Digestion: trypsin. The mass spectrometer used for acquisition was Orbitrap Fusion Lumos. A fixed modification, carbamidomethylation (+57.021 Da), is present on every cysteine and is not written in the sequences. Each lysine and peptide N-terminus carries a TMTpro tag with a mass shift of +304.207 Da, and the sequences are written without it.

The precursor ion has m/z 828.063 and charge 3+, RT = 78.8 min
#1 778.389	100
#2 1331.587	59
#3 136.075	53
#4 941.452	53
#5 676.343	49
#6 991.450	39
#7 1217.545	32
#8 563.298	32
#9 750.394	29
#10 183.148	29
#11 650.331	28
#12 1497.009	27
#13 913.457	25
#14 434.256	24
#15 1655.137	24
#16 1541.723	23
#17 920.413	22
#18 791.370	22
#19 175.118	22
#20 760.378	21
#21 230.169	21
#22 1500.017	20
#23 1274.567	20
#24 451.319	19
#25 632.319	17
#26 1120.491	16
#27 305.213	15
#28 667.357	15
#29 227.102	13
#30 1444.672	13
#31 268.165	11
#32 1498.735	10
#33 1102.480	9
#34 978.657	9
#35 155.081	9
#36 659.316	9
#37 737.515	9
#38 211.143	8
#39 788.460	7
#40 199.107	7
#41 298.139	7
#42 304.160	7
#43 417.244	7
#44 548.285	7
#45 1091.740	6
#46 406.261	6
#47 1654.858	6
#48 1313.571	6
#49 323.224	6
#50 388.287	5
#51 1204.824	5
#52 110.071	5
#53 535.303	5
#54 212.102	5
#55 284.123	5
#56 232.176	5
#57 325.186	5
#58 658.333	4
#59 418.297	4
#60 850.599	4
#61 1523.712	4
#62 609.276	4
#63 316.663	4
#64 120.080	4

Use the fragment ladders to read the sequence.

The precursor appears at m/z 828.063 with charge 3+; its neutral mass is 2481.167 Da.

y fragments, read from the C-terminus, starting with one water and one proton (19.018):
y1 175.118: +156.100 = R
y2 304.160: +129.042 = E
y3 417.244: +113.084 = L/I
y4 548.285: +131.041 = M
y5 676.343: +128.058 = Q
y6 791.370: +115.027 = D
y7 920.413: +129.043 = E
y8 991.450: +71.037 = A
y9 1120.491: +129.041 = E
y10 1217.545: +97.054 = P
y11 1274.567: +57.022 = G
y12 1331.587: +57.020 = G
y13 1444.672: +113.085 = L/I
y14 1541.723: +97.051 = P
Remainder from the last y ion to MH+: 940.45 = a gap, left open

b series from the N-terminal end, starting value H+ (1.007):
b1 434.256: +433.249 = E with the terminal +304.21
b2 563.298: +129.042 = E
b3 650.331: +87.033 = S
b4 778.389: +128.058 = Q
b5 941.452: +163.063 = Y

Match: EESQYPLGGPEAEDQMLER, calculated mass 2481.165 Da. Telling L from I takes more than these masses.

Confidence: almost certain
Interpreted peaks: 136.075 [imm(Y)] | 155.081 [internal GP] | 175.118 [y1] | 183.148 [internal PL-CO] | 199.107 [internal PE-CO] | 211.143 [internal PL] | 212.102 [internal GGP] | 227.102 [internal PE] | 268.165 [internal PLG] | 284.123 [internal GPE] | 298.139 [internal PEA] | 304.160 [y2] | 305.213 [tag ion] | 325.186 [internal PLGG] | 406.261 [a1] | 417.244 [y3] | 434.256 [b1] | 535.303 [a2] | 548.285 [y4] | 563.298 [b2] | 609.276 [y10++] | 632.319 [b3-H2O] | 650.331 [b3] | 658.333 [y5-H2O] | 659.316 [y5-NH3] | 676.343 [y5] | 750.394 [a4] | 760.378 [b4-H2O] | 778.389 [b4] | 791.370 [y6] | 913.457 [a5] | 920.413 [y7] | 941.452 [b5] | 991.450 [y8] | 1102.480 [y9-H2O] | 1120.491 [y9] | 1217.545 [y10] | 1274.567 [y11] | 1313.571 [y12-H2O] | 1331.587 [y12] | 1444.672 [y13] | 1523.712 [y14-H2O] | 1541.723 [y14]